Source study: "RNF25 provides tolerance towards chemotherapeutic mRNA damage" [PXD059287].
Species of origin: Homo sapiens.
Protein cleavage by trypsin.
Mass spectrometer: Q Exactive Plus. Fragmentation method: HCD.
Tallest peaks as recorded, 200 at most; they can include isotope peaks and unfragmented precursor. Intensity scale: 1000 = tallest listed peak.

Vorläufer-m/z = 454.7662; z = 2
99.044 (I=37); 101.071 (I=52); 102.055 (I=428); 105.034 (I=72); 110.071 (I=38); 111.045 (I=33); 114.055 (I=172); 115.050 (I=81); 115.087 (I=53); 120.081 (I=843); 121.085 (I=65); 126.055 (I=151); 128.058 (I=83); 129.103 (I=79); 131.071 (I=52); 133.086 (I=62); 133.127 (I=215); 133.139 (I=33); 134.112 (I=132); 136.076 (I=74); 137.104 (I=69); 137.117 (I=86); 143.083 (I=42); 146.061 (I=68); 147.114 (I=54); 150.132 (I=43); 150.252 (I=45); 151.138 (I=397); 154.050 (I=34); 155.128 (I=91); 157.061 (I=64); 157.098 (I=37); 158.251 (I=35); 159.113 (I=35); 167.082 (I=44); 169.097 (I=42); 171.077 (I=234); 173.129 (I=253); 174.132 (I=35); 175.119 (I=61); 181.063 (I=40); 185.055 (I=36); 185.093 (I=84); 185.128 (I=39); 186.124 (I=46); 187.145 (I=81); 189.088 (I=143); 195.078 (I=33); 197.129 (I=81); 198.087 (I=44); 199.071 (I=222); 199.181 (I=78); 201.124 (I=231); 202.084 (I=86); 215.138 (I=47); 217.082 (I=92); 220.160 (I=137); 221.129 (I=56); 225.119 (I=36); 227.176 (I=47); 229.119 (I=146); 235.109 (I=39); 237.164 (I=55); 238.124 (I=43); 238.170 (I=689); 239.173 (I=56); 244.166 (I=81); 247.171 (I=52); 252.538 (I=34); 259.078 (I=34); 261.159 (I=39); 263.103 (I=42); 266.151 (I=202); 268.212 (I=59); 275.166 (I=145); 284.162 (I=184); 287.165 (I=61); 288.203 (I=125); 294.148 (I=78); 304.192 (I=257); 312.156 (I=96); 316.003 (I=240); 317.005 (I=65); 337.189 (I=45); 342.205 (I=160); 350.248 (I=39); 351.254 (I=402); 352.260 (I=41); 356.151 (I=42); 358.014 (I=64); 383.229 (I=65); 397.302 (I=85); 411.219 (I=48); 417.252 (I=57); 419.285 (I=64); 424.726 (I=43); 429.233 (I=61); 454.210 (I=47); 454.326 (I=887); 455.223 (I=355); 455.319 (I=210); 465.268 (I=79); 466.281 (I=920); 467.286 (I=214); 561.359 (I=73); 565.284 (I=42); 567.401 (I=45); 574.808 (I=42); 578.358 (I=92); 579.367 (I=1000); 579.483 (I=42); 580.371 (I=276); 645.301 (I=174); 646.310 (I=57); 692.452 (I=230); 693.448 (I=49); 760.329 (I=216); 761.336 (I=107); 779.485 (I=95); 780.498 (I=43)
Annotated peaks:
151.138: y1
238.170: y2
351.254: y3
466.281: y4
579.367: y5
692.452: y6
779.485: y7
217.082: b2
133.127: y1-18
134.112: y1-17
220.160: y2-18
561.359: y5-18
199.071: b2-18
312.156: b3-18
102.055: a1
189.088: a2
342.205: int. ILD
429.233: int. SILD
239.173: y2 13C
352.260: y3 13C
467.286: y4 13C
580.371: y5 13C
693.448: y6 13C
Best candidate: ESILDLSK(+4)
How sure: very high
Modified residues: a SILAC label on K8
Precursor error: +1.6 ppm
Bonds covered: 7 of 7
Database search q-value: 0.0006
Protein: U6 snRNA-associated Sm-like protein LSm7 (LSM7, Q9UK45)
Location: 10-17
Precursor neutral mass: 907.518 Da